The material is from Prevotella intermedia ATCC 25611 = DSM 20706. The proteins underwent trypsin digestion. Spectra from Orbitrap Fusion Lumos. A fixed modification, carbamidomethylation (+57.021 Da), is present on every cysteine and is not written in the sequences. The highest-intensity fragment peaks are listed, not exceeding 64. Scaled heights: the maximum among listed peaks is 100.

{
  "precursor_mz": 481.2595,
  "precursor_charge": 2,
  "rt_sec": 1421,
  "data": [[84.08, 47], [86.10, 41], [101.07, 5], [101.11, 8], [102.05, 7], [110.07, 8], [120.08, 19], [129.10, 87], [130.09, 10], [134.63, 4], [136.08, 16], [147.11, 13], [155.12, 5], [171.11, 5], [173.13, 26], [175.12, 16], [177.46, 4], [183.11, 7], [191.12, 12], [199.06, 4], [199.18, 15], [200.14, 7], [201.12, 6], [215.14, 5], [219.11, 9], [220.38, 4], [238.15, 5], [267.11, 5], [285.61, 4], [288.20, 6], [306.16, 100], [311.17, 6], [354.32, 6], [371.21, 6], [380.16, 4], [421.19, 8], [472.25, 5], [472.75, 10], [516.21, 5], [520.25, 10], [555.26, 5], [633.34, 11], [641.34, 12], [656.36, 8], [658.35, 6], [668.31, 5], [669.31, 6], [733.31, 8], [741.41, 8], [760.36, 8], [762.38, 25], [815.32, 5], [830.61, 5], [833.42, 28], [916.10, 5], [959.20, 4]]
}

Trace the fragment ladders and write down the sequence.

For precursor m/z 481.2595 and charge 2+: neutral mass 960.504 Da.

y series, C-terminal end first, starting from the mass of water plus a proton (19.018):
y1 175.12: +156.10 = R
y2 306.16: +131.04 = M
y3 421.19: +115.03 = D
y4 520.25: +99.06 = V
y5 633.34: +113.09 = L/I
y6 762.38: +129.04 = E
y7 833.42: +71.04 = A
Delta (MH+ - last y): 128.09 = K

b ladder, read from the N-terminal end, beginning with a proton (1.007):
b2 200.14: +199.13 = a gap consistent with A + K
b 656.36: +456.22 = a gap (residues unknown)
MH+ minus water minus the last b ion: 287.14 = a gap consistent with M + R, or T + W

KAELVDMR matches; calculated mass 960.506 Da. The masses do not tell L from I, so that choice is not read from the ladders.

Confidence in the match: almost certain, 99%
Peaks accounted for:
mz,ion
175.12,y1
306.16,y2
421.19,y3
520.25,y4
633.34,y5
762.38,y6
833.42,y7
200.14,b2
656.36,b6
183.11,b2-NH3
311.17,b3-H2O
101.11,a1
472.25,p-H2O++
472.75,p-NH3++
84.08,immonium K-NH3
86.10,immonium L/I
102.05,immonium E